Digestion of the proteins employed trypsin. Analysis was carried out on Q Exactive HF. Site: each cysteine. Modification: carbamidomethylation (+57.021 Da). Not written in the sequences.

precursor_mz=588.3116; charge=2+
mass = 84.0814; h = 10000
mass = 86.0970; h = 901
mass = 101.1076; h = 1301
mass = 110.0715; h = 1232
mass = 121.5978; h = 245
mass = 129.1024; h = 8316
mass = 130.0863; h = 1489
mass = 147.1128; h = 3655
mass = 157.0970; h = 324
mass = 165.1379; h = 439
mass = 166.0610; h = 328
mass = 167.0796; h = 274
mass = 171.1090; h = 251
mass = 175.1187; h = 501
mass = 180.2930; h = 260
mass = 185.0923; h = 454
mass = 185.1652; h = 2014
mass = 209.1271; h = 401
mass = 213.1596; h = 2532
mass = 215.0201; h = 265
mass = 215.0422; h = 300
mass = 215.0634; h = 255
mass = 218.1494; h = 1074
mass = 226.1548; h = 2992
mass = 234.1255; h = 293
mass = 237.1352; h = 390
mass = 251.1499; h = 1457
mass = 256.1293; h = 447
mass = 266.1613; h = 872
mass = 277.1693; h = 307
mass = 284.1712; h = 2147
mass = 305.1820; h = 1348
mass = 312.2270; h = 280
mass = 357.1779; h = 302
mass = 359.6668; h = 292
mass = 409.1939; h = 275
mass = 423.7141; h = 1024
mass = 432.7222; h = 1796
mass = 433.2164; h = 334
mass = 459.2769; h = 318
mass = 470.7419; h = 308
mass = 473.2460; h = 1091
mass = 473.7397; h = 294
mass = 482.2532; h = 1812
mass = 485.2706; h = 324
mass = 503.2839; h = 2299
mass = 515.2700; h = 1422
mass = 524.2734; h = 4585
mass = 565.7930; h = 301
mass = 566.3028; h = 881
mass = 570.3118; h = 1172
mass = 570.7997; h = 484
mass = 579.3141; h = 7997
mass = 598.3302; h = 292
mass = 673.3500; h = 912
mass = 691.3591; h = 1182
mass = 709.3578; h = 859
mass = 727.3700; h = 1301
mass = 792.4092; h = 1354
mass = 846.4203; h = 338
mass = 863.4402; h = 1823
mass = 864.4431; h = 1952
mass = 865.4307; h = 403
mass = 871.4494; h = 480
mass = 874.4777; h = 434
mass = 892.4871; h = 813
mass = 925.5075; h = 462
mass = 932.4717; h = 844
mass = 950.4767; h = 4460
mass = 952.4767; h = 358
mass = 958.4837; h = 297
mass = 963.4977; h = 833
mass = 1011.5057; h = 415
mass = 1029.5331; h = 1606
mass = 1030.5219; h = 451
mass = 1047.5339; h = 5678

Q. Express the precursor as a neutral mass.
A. 1174.609 Da, which is the difference m/z − 1.00728 multiplied by 2.

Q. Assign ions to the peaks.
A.
* 147.1128 = y1 +K
* 218.1494 = y2 +A
* 305.1820 = y3 +S
* 503.2839 = y5 +PT
* 691.3591 = y7 +ST
* 792.4092 = y8 +T
* 863.4402 = y9 +A
* 950.4767 = y10 +S
* 1047.5339 = y11 +P
* 524.2734 = y11^2
* 226.1548 = b2 +KP
* 485.2706 = b5 +SAT
* 673.3500 = b7 +ST
* 871.4494 = b9 +PT
* 958.4837 = b10 +S
* 515.2700 = b11^2 +A
* 129.1024 = y1-18
* 130.0863 = y1-17
* 846.4203 = y9-17
* 423.7141 = y9-17^2
* 932.4717 = y10-18
* 209.1271 = b2-17
* 470.7419 = b10-18^2
* 1011.5057 = b11-18
* 101.1076 = a1
* 579.3141 = precursor-18^2
* 157.0970 = int(PS-28)
* 167.0796 = int(PS-18)
* 185.0923 = int(PS)
* 256.1293 = int(PSA)
* 357.1779 = int(PSAT)
* 84.0814 = K-17 immonium
* 864.4431 = y9 13C

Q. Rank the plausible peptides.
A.
1. KPSATSTPTSAK - high, 90%
Probable co-eluting peptide: LVVHEAKDHK/2 at m/z 588.33, with b2 213.1596, y2 284.1712, b3 312.2270, y5 598.3302, y6 727.3700, b8 892.4871, y8 963.4977